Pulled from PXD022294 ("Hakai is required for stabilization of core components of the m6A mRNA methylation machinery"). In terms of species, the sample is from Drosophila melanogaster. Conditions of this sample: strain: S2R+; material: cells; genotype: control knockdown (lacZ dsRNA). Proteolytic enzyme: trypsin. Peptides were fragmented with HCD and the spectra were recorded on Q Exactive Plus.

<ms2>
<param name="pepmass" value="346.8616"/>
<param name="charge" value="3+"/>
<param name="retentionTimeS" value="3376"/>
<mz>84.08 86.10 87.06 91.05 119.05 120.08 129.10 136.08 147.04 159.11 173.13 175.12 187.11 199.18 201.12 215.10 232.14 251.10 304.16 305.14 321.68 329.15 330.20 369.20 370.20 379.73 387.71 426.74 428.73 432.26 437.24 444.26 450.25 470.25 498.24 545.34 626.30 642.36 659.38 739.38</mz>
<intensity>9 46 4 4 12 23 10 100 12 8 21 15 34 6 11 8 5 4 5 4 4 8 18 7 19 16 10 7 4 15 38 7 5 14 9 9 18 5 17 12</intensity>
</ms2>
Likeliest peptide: VSLLQEHGR, probability 99%
PTMs: none; Elemental formula: C44H75N15O14; Precursor mass error: +1.1 ppm; Backbone bonds with an ion: 8 of 8; Protein match: Karst, isoform E (kst, A8JNJ6); Position in protein: 2243-2251; Species: Drosophila melanogaster; Stretches of unproven order: none
What each peak is: 86.10 imm L/I, 159.11 a2, 175.12 y1, 187.11 b2, 232.14 y2, 305.14 y5-NH3^2, 369.20 y3, 370.20 y6^2, 426.74 y7^2, 470.25 y8^2, 498.24 y4, 626.30 y5, 739.38 y6